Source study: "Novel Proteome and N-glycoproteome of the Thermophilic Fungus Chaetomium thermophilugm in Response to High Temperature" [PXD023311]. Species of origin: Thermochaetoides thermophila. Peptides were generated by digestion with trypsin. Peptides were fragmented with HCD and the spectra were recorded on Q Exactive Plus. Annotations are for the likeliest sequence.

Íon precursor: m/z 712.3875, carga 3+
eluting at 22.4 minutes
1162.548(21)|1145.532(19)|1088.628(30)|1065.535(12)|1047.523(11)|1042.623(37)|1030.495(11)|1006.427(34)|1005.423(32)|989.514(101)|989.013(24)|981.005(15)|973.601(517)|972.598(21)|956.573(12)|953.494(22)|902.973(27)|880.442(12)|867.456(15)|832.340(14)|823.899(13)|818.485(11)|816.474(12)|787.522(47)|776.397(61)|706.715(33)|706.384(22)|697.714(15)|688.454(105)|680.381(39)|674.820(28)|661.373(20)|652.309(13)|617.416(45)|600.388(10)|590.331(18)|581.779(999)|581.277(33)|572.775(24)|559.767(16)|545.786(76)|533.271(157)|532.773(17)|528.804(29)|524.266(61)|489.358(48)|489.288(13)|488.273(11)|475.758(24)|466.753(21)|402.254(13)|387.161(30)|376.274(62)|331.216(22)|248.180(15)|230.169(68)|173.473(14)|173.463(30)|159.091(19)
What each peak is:
376.274	y1
489.358	y2
617.416	y3
688.454	y4
787.522	y5
973.601	y6
1088.628	y7
680.381	y9²⁺
867.456	y13²⁺
902.973	y14²⁺
331.216	b1
402.254	b2
489.288	b3
590.331	b4
661.373	b5
776.397	b6
466.753	b7²⁺
1047.523	b8
524.266	b8²⁺
1162.548	b9
581.779	b9²⁺
674.820	b10²⁺
823.899	b13²⁺
880.442	b14²⁺
600.388	y3-NH3
956.573	y6-NH3
1030.495	b8-NH3
1145.532	b9-NH3
572.775	b9-H2O²⁺
706.384	precursor-H2O³⁺
706.715	precursor-NH3³⁺
387.161	internal DRD
159.091	immonium W
230.169	tag ion
Proposed peptides:
#1 [TMT6plex]-TASTADRDN[Deamidated]WVAQLK[TMT6plex], very strong, 99%
Modifications: a TMT 6/10/11-plex tag on the N-terminus, deamidation on N9 and a TMT 6/10/11-plex tag on K15 | Calculated monoisotopic mass: 2134.1424 Da | Backbone bonds with an ion: 14 of 14 | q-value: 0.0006 | From protein: Meiotic expression up-regulated protein 6 PH domain-containing protein (CTHT_0073550, G0SHV9) | Taxon: Chaetomium thermophilum | Observed mass: 2134.141 Da